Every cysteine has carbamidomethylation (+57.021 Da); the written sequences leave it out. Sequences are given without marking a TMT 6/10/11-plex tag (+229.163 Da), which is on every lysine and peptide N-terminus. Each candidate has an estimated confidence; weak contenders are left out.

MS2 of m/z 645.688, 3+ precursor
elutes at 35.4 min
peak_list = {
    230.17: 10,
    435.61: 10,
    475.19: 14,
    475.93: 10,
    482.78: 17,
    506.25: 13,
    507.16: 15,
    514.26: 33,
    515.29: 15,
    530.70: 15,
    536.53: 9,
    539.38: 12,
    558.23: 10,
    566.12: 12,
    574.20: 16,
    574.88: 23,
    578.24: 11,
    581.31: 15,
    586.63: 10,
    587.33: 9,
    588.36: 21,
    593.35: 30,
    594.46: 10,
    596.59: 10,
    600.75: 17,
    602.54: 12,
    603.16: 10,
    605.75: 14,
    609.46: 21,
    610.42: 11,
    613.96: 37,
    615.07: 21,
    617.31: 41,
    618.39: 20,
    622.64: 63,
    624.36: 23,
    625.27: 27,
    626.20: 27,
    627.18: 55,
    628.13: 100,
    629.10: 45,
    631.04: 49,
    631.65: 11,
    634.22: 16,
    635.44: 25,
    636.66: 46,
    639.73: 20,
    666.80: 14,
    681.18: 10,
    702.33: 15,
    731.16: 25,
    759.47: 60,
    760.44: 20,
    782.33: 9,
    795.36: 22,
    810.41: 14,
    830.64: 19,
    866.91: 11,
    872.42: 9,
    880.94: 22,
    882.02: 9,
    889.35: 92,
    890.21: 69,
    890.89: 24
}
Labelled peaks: {"y5": 475.19, "b7^2": 539.38, "b3-NH3": 593.35, "b3-NH3 iso1": 594.46, "y6": 603.16, "b9^2": 617.31, "b10^2": 666.80, "y7": 702.33, "b11^2": 731.16, "y8 or b12^2": 759.47, "b14^2": 830.64, "b15^2": 880.94}
Best candidate: SHRPQQNVGVQGAATR, near certain, 99%
Elemental formula: C77[13C]4H136N29[15N]O25 | Explained intensity: 18% | Bonds covered: 6 of 15 | Protein match: Zinc finger protein 217 (ZNF217, O75362) | Residues: 820-835 | Species: Homo sapiens | Measured neutral mass: 1934.042 Da

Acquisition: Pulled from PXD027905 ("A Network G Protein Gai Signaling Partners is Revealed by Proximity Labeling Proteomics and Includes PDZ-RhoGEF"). The sample is from Homo sapiens. Digestion: trypsin. The spectra come from Orbitrap Fusion, and fragmentation was by CID. Fragment tolerance: 0.5 m/z.